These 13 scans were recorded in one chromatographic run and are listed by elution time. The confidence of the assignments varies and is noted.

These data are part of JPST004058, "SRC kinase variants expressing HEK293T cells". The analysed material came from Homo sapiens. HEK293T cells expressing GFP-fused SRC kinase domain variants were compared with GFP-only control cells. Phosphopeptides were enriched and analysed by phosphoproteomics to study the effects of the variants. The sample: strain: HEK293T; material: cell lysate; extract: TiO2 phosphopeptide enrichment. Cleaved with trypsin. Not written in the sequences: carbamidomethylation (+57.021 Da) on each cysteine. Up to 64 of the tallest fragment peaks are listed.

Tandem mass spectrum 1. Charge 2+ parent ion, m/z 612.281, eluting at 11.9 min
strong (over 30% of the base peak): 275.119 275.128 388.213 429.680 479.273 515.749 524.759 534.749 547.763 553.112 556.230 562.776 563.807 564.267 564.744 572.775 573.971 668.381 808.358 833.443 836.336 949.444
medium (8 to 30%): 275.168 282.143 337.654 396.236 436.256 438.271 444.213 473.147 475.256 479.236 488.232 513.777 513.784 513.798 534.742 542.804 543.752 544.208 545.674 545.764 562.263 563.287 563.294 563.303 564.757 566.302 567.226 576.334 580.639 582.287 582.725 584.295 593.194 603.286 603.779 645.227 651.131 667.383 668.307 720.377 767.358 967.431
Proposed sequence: HHPSS(ph)PLPGSK - 0.70; HHPS(ph)SPLPGSK - 0.20
The fragments leave the site open.
Organism: Homo sapiens
What each peak is under the best match: 275.13 (b2), 388.21 (y4), 534.75 (y10-H2O^2), 543.75 (y10^2), 563.29 (precursor-H3PO4^2), 603.29 (precursor-H2O^2), 603.78 (precursor-NH3^2), 667.38 (y7-H3PO4), 836.34 (b7), 949.44 (y9)

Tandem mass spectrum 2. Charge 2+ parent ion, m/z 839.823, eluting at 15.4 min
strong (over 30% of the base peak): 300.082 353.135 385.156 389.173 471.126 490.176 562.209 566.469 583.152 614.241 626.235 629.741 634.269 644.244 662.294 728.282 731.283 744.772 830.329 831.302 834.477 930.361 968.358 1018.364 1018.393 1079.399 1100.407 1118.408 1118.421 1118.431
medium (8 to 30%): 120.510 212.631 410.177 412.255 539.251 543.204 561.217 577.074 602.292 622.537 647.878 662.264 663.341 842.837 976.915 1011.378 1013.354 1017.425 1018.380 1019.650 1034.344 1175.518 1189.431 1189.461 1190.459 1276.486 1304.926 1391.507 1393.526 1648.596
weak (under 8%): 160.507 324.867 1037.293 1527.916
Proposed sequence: TADDSATSDY(ph)CPAPK - 0.90
PTMs: phosphorylation on Y10 | Bond coverage: 6 of 14 | Organism: Homo sapiens
What each peak is: 412.26 (y4), 490.18 (b5), 543.20 (b6-H2O), 561.22 (b6), 629.74 (y11-H2O^2), 634.27 (a7), 644.24 (b7-H2O), 662.26 (b7), 731.28 (b8-H2O), 744.77 (y13-H2O^2), 831.30 (precursor-NH3^2), 1100.41 (y9-H2O), 1118.42 (y9), 1189.46 (y10), 1190.46 (y10+i), 1276.49 (y11), 1391.51 (y12)

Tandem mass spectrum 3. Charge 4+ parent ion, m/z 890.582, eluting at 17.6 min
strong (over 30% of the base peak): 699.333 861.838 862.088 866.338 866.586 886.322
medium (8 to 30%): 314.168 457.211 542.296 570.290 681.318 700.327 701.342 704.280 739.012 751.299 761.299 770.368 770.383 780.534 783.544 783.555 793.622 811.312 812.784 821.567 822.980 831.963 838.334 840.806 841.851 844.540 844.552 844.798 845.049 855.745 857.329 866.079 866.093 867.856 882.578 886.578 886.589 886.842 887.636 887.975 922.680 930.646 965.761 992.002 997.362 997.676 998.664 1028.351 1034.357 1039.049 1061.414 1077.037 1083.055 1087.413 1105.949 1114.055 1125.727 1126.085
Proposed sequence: ALEQQEAESDS(ph)S(ph)DTEEKDDDDDDEEDVGKR - 0.15; ALEQQEAES(ph)DSS(ph)DTEEKDDDDDDEEDVGKR - 0.15; ALEQQEAES(ph)DS(ph)SDTEEKDDDDDDEEDVGKR - 0.10; ALEQQEAESDS(ph)SDT(ph)EEKDDDDDDEEDVGKR - 0.05
The fragments leave the site open.
What each peak is under the best match: 314.17 (b3), 542.30 (a5), 570.29 (b5), 681.32 (b6-H2O), 699.33 (b6), 704.28 (y12^2), 770.37 (b7), 844.55 (y28^4), 844.80 (y28^4+i), 845.05 (y28^4+2i), 866.08 (precursor-H3PO4^4), 886.32 (precursor-NH3^4), 886.58 (precursor-NH3^4+i), 887.64 (y22^3), 887.98 (y22^3+i), 930.65 (y23^3), 1125.73 (y28^3)

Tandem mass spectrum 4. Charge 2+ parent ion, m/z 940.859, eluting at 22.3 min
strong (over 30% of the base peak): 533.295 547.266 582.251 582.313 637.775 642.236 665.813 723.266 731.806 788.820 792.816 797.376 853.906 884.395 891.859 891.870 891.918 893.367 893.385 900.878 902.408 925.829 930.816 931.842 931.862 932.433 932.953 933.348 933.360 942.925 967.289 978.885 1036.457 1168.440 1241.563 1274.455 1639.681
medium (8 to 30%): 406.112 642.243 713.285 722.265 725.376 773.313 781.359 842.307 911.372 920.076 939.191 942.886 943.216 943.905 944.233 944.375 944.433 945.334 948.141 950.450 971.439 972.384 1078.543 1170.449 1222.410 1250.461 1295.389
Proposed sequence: AY(ph)YEFREEAY(ph)HSR - 0.55; AYY(ph)EFREEAY(ph)HSR - 0.15; AY(ph)YEFREEAYHS(ph)R - 0.10
The fragments leave the site open.
Organism: Homo sapiens
What each peak is under the best match: 637.78 (y9^2), 642.24 (y4), 713.29 (y5), 891.87 (precursor-H3PO4^2), 931.84 (precursor-H2O^2), 1168.44 (b8)

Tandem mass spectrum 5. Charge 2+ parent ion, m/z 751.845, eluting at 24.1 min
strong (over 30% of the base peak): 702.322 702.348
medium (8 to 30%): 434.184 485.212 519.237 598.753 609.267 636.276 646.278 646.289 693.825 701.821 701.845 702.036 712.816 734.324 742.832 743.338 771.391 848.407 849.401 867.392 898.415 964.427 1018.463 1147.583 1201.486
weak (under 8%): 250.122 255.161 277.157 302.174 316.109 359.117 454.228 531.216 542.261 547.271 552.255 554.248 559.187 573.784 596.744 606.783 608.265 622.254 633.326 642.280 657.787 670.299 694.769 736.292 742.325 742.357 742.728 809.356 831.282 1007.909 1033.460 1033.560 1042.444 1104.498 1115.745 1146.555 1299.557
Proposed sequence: LY(ph)KDDQLLDDGK - 0.90
PTMs: phosphorylation on Y2 | Bond coverage: 5 of 11 | Organism: Homo sapiens
What each peak is: 434.18 (y4), 485.21 (b3), 547.27 (y5), 573.78 (y10^2), 742.83 (precursor-H2O^2), 743.34 (precursor-NH3^2), 771.39 (y7-NH3), 1018.46 (y9), 1146.56 (y10), 1299.56 (b10)

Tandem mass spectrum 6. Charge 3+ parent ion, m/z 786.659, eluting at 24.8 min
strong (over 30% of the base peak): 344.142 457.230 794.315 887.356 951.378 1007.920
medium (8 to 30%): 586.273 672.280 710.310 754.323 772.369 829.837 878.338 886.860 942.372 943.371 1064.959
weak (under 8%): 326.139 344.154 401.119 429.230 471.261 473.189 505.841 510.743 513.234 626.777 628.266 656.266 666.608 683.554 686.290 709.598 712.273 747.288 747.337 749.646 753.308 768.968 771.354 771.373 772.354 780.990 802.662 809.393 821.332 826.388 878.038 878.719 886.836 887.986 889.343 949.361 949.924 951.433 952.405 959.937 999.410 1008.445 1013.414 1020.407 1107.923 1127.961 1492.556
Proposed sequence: DDIIENAPTTHTEEY(ph)SGEEK - 0.85; DDIIENAPTTHTEEYS(ph)GEEK - 0.05
The fragments leave the site open.
PTMs: phosphorylation on Y15 | Bond coverage: 5 of 19 | Organism: Homo sapiens
What each peak is under the best match: 326.14 (b3-H2O), 344.14 (b3), 457.23 (b4), 586.27 (b5), 672.28 (y17^3), 754.32 (b7-NH3), 771.35 (b7), 780.99 (precursor-NH3^3), 794.32 (y13^2), 829.84 (y14^2), 878.34 (y15-NH3^2), 886.86 (y15^2), 942.37 (y16-H2O^2), 951.38 (y16^2), 999.41 (y17-NH3^2), 1007.92 (y17^2)

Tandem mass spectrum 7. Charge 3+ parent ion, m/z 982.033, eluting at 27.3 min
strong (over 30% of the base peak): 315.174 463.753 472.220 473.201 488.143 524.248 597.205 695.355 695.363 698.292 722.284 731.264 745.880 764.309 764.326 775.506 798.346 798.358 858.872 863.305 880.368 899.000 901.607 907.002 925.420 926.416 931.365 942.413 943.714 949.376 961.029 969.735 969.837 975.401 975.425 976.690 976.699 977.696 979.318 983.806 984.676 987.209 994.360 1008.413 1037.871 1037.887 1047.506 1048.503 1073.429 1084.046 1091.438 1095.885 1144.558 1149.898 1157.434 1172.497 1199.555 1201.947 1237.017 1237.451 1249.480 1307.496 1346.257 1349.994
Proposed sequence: VEENPDADSDFDAKSS(ph)ADDEIEET(ph)R - 0.25; VEENPDADSDFDAKS(ph)S(ph)ADDEIEETR - 0.15; VEENPDADSDFDAKS(ph)SADDEIEET(ph)R - 0.15
The fragments leave the site open.
What each peak is under the best match: 863.31 (y14^2), 949.38 (precursor-H3PO4^3), 994.36 (y16^2), 1037.89 (y17^2), 1157.43 (y9), 1349.99 (y23-NH3^2)

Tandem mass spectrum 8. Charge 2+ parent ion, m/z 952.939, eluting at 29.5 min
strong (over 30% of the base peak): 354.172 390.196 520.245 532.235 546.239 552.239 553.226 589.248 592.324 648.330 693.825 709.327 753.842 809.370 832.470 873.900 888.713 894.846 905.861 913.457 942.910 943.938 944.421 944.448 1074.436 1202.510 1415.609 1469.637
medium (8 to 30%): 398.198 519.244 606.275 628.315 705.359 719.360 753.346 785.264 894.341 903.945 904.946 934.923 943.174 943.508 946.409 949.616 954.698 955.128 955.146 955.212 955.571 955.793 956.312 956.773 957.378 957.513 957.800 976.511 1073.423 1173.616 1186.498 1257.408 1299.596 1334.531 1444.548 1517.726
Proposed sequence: SALESGRY(ph)ELLSEENK - 0.60; SALES(ph)GRYELLSEENK - 0.20
The fragments leave the site open.
Organism: Homo sapiens
What each peak is under the best match: 390.20 (y3), 519.24 (y4), 589.25 (y5-NH3), 606.28 (y5), 693.83 (b12^2), 709.33 (y11^2), 719.36 (y6), 873.90 (y14^2), 903.95 (precursor-H3PO4^2), 943.94 (precursor-H2O^2), 944.42 (precursor-NH3^2), 944.45 (y8-NH3), 1073.42 (b9), 1186.50 (b10), 1299.60 (b11)

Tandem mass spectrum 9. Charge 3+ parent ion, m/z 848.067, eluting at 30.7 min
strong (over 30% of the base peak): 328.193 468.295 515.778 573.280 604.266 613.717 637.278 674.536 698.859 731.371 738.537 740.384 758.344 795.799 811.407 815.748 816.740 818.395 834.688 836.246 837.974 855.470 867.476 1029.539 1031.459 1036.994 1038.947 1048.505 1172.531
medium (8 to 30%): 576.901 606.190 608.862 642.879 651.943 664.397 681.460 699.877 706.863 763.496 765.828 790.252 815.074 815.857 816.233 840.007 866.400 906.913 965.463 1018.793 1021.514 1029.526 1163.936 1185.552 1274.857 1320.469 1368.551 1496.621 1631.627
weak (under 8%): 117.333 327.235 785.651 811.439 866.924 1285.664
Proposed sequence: KAPAGQEEPGT(ph)PPSSPLSAEQLDR - 0.85
PTMs: phosphorylation on T11 | Bond coverage: 5 of 23 | Organism: Homo sapiens
What each peak is: 573.28 (b12-H3PO4^2), 698.86 (y13^2), 731.37 (y6), 740.38 (y14-H3PO4^2), 811.41 (b8), 818.40 (y7), 866.40 (y16^2), 965.46 (b10), 1021.51 (b21-H3PO4^2), 1048.51 (b11-H3PO4), 1185.55 (y11-NH3), 1496.62 (b15-H2O)

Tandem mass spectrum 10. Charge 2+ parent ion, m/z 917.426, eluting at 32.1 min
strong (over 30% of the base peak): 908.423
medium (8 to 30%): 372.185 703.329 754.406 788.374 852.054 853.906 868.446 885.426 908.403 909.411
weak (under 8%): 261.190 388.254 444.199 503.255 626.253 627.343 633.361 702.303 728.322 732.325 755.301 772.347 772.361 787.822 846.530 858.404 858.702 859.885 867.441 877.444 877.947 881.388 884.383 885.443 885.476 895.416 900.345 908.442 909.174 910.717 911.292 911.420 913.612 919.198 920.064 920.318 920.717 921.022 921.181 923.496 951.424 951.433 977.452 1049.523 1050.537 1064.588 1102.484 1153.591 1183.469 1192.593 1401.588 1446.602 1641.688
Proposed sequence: EELGFRPEY(ph)SASQLK - 0.90
PTMs: phosphorylation on Y9 | Bond coverage: 6 of 14 | Organism: Homo sapiens
What each peak is: 388.25 (y3), 633.36 (y6), 703.33 (y11^2), 787.82 (b13^2), 788.37 (y13^2), 868.45 (precursor-H3PO4^2), 908.42 (precursor-H2O^2), 1102.48 (y9), 1183.47 (b9-H2O), 1446.60 (b12)

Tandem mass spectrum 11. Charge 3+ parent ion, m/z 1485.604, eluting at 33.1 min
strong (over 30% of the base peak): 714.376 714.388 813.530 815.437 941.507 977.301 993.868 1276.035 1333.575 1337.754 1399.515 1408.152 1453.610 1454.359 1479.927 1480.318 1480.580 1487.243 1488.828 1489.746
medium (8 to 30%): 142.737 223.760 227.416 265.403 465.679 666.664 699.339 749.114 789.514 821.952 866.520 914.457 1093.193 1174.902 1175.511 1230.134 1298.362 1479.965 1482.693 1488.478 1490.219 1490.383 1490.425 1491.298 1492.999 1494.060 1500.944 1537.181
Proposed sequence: EADEEGGENGPADQGFQPQEEEEREDSDT(ph)EEQVPEALER - 0.40; EADEEGGENGPADQGFQPQEEEEREDS(ph)DTEEQVPEALER - 0.20
The fragments leave the site open.
What each peak is under the best match: 699.34 (y12-H3PO4^2), 714.38 (y6), 941.51 (y8), 1399.52 (b14), 1479.93 (precursor-NH3^3), 1480.58 (b27^2)

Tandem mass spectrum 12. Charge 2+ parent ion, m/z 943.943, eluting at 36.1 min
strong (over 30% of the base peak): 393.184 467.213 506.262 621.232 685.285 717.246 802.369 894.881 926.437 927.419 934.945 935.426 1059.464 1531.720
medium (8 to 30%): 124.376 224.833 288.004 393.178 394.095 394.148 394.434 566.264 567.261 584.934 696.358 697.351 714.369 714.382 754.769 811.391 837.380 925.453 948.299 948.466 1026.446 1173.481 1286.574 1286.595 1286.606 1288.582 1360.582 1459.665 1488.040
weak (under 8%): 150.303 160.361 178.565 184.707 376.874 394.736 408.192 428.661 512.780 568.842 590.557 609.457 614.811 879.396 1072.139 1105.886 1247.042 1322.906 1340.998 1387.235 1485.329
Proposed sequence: QGTAGSVINNPY(ph)VIMDK - 0.90
PTMs: phosphorylation on Y12 | Bond coverage: 5 of 16 | Organism: Homo sapiens
What each peak is: 393.18 (y3), 506.26 (y4), 696.36 (b8-H2O), 697.35 (b8-NH3), 714.38 (b8), 811.39 (b9-NH3), 925.45 (b10-NH3), 927.42 (y7-H2O), 934.95 (precursor-H2O^2), 935.43 (precursor-NH3^2), 1059.46 (y8), 1173.48 (y9), 1286.60 (y10)

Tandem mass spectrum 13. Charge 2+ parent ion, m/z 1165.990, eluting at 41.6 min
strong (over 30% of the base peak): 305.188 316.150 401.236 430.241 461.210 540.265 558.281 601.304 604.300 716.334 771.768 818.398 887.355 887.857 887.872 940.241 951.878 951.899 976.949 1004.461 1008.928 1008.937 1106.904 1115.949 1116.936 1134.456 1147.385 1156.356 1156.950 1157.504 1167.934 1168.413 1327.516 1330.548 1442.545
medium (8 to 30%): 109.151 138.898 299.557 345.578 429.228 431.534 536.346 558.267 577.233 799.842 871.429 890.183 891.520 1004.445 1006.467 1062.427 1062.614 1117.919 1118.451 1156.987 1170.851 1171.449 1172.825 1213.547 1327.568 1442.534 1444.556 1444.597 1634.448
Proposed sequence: DTVLEPYADPYY(ph)DYEIER - 0.40; DTVLEPYADPY(ph)YDYEIER - 0.30; DTVLEPYADPYYDY(ph)EIER - 0.20
The fragments leave the site open.
Organism: Homo sapiens
What each peak is under the best match: 316.15 (b3), 401.24 (a4), 429.23 (b4), 540.27 (b5-H2O), 558.28 (b5), 818.40 (b7), 871.43 (b8-H2O), 887.36 (y13^2), 887.86 (y13^2+i), 951.88 (y14^2), 1004.46 (b9), 1156.99 (precursor-H2O^2), 1327.52 (y9), 1442.55 (y10)